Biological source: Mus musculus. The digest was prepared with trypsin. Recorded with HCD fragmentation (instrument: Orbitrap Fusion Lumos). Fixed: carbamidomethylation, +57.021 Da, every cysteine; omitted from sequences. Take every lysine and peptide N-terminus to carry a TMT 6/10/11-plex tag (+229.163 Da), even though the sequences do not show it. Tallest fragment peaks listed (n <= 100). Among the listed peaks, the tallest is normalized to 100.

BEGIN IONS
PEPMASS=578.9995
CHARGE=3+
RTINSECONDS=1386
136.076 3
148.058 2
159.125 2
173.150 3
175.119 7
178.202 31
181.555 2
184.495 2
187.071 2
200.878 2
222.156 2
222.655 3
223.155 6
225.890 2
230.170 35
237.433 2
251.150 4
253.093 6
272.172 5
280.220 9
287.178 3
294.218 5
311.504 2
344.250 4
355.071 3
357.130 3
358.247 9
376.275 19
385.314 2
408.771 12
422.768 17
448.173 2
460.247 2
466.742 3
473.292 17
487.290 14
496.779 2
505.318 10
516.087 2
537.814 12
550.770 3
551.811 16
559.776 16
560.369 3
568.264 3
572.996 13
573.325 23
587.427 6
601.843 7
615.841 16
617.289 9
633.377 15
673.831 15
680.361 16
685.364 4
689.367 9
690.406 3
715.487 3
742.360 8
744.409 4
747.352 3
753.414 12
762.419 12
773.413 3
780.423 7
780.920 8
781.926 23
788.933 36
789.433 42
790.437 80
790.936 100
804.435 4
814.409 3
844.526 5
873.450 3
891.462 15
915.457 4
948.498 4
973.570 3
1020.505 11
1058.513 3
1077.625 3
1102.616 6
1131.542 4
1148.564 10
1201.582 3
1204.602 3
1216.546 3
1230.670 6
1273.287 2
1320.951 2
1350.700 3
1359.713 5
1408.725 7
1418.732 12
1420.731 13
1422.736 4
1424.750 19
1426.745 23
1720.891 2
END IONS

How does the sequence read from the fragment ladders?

Precursor: m/z 578.9995; charge: 3+; neutral mass: 1733.977 Da.

y ladder from the C-terminus, baseline water + proton = 19.018:
y1 376.275: +357.257 = K(+229.16)
y2 505.318: +129.043 = E
y3 633.377: +128.059 = Q
y4 762.419: +129.042 = E
y5 891.462: +129.043 = E
y6 1020.505: +129.043 = E
y7 1148.564: +128.059 = Q
Subtracting the last y ion from MH+: 586.42 = K(+229.16) with the terminal +229.16

b series, read from the N-terminus, starting from a proton (1.007):
b1 587.427: +586.420 = K(+229.16) with the terminal +229.16
b2 715.487: +128.060 = Q
b3 844.526: +129.039 = E
b4 973.570: +129.044 = E
b5 1102.616: +129.046 = E
b6 1230.670: +128.054 = Q
b7 1359.713: +129.043 = E
From the last b ion to the whole peptide (MH+ - H2O): 357.26 = K(+229.16)

Spectrum assigned to KQEEEQEK (calc. 1733.977 Da).

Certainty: 0.99
Fragment ions:
cleaved tag: 230.170
b1^2+: 294.218
b2^2+: 358.247
y1: 376.275
b3^2+: 422.768
b4^2+: 487.290
y2: 505.318
b5^2+: 551.811
prec-H2O^3+: 572.996
prec-NH3^3+: 573.325
b1: 587.427
b6^2+: 615.841
y3: 633.377
b7^2+: 680.361
b2: 715.487
y4-H2O: 744.409
y4: 762.419
b3: 844.526
y5-H2O: 873.450
y5: 891.462
b4: 973.570
y6: 1020.505
b5: 1102.616
y7-NH3: 1131.542
y7: 1148.564
b6: 1230.670
b7: 1359.713